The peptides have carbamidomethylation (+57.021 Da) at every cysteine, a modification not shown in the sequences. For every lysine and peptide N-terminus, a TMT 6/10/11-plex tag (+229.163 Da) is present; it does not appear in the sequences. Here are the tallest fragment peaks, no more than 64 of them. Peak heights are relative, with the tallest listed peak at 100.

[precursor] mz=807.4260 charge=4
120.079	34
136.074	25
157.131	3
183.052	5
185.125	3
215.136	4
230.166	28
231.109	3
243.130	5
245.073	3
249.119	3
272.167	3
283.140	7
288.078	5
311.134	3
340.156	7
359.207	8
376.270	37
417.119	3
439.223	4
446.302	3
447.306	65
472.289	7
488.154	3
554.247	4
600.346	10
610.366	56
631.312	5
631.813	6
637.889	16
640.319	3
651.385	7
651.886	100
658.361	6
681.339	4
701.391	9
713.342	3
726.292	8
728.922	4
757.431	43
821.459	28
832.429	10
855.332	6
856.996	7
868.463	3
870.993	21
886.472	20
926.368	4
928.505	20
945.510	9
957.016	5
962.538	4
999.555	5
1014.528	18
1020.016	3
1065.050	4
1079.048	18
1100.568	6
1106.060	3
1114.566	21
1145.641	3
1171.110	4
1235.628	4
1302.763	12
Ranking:
1. ELQTMLKPGGQVDGDEALEFYAK (secure, 99%)
Mods: only the fixed ones
Molecular formula: C136[13C]12H235N30[15N]3O44S
Theoretical neutral mass: 3225.7200 Da
Mass error: -14.0 ppm
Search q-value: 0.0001
Order not fixed by the main ion series: P8-G9, G10-Q11
Peak annotations:
651.886 b7++
447.306 y2
610.366 y3
757.431 y4
376.270 y1
120.079 immonium F
821.459 b11++
230.166 intact tag
136.074 immonium Y
870.993 b12++
1114.566 b17++
928.505 b13++
886.472 y5
1014.528 b15++
1079.048 b16++
1302.763 b7
600.346 b3
832.429 b5
945.510 b6
701.391 b4
359.207 b1
472.289 b2
283.140 int. FY-CO
340.156 int. PGGQ
243.130 int. LE
957.016 b14++
288.078 int. DGD
999.555 y6
1235.628 b19++
439.223 int. PGGQV
1171.110 b18++
554.247 int. PGGQVD
215.136 int. LE-CO
728.922 b9++
1106.060 b17-NH3++
868.463 y5-H2O
245.073 int. DE
157.131 int. AL-CO
185.125 int. AL
311.134 int. FY
417.119 int. DGDE

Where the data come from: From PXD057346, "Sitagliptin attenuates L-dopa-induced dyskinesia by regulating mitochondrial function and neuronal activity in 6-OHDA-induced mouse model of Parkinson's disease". Origin (species): Mus musculus. Experimental condition: run type: fraction series; material: striatum; mixed conditions: vehicle + L-dopa and sitagliptin + L-dopa; fraction: fraction 01. Protein cleavage by trypsin. The instrument was Orbitrap Exploris 240, and the fragmentation method was HCD.